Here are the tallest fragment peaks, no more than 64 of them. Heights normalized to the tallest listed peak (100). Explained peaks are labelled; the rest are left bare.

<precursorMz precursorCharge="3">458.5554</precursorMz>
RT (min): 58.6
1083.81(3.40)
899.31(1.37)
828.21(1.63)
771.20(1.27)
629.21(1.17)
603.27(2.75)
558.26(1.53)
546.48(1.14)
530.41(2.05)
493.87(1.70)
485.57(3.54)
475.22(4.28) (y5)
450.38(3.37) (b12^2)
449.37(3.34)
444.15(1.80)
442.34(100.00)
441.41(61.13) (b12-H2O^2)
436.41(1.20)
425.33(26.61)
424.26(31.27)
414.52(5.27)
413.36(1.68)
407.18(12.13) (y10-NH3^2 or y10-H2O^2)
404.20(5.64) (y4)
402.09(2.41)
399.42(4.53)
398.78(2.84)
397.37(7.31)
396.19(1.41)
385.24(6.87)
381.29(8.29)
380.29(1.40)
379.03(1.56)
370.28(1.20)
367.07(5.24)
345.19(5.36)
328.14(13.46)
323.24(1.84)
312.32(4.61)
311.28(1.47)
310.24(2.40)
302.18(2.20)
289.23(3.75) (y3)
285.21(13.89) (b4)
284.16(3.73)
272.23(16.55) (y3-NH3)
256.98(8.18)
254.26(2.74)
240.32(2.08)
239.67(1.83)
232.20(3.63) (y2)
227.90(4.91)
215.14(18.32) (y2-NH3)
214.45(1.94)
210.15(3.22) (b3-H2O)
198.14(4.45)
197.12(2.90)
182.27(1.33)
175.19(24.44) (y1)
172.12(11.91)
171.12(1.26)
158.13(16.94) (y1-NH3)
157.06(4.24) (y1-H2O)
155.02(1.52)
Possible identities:
1) GLGGDSGAAAAAADGGR: 90%
Elemental formula: C53H88N20O23; Monoisotopic mass: 1372.6331 Da; Precursor mass error: +8.2 ppm; Share of listed intensity explained: 38%; Order not fixed by the main ion series: G1-G4, D5-A12

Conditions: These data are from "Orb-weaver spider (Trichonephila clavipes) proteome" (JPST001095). The origin of the sample is Trichonephila clavipes. Sample details: material: dragline silk. Digestion of the proteins employed trypsin. Instrument of acquisition: LTQ Orbitrap. MS2 resolution: low (0.5 m/z tolerance).